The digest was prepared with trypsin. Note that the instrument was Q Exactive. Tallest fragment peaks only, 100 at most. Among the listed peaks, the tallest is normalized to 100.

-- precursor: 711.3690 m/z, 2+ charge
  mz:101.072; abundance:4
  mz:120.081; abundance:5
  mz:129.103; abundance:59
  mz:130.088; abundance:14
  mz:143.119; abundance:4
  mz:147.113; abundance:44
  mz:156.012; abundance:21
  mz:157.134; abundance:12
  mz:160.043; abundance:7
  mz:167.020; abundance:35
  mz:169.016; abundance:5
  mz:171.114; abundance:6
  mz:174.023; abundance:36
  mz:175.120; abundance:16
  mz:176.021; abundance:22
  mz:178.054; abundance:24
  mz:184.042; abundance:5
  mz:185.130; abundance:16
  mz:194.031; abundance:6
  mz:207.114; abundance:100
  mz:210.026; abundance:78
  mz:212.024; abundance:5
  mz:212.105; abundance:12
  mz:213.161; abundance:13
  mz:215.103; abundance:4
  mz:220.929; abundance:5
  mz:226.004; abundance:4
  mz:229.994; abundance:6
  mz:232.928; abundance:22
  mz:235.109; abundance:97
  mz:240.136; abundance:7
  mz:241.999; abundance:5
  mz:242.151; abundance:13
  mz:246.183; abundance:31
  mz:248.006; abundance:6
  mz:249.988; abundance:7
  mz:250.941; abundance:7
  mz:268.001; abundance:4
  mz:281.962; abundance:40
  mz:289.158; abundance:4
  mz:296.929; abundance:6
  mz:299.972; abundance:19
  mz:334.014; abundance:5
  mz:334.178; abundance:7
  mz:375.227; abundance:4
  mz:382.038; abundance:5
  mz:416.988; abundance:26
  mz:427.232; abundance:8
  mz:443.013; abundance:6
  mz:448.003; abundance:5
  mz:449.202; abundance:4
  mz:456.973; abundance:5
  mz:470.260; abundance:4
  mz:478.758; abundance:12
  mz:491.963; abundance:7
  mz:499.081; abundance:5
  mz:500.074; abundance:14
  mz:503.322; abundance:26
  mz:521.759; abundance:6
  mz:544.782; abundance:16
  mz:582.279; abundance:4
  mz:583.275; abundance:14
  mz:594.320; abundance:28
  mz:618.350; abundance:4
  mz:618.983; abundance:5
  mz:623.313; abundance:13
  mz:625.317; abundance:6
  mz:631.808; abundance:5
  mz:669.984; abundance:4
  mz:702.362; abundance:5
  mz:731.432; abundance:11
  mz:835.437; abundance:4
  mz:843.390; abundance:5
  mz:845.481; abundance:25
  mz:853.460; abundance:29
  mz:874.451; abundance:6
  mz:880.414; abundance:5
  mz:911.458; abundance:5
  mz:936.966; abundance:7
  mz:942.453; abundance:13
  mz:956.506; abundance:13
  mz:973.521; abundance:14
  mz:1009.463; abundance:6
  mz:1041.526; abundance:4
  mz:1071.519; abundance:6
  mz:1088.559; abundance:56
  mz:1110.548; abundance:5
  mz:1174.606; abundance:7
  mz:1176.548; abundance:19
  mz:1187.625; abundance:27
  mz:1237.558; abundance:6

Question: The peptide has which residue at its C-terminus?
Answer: Lysine, K.

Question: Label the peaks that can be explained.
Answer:
147.113  y1
246.183  y2
375.227  y3
503.322  y4
618.350  y5
731.432  y6
845.481  y7
973.521  y8
1088.559  y9
544.782  y9(2+)
1187.625  y10
594.320  y10(2+)
235.109  b2
334.178  b3
449.202  b4
1176.548  b10
129.103  y1-H2O
130.088  y1-NH3
956.506  y8-NH3
478.758  y8-NH3(2+)
1071.519  y9-NH3
207.114  a2
702.362  prec-H2O(2+)
215.103  int(VD)
101.072  Q immonium
120.081  F immonium

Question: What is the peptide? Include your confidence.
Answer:
1. SFVDQNLDKEVK | 0.99

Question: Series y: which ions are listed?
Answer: y1, y2, y3, y4, y5, y6, y7, y8, y9 and y10.